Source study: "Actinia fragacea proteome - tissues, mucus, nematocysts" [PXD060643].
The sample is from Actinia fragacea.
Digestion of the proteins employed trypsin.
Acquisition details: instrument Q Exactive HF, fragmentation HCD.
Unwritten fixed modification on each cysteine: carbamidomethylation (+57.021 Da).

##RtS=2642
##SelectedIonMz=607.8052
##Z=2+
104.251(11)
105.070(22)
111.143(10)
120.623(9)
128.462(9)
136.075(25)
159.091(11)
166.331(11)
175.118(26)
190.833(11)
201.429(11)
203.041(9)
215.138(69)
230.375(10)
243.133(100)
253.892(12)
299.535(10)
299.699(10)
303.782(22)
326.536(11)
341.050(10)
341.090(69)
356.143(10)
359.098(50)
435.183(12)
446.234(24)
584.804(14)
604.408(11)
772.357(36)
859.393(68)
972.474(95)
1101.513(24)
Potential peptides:
- IEISYYGVN(+0.98)R | fairly high
PTMs: deamidation on N9 | Theoretical neutral mass: 1213.5979 Da | Precursor error: -1.7 ppm | Bonds covered: 6 of 9 | Precursor neutral mass: 1213.596 Da | Residues whose order the peaks leave open: G7-N9
Ions assigned: immonium Y 136.075, y1 175.118, a2 215.138, b2 243.133, internal-YGVN(+0.98) 435.183, y4 446.234, y6 772.357, y7 859.393, y8 972.474, y9 1101.513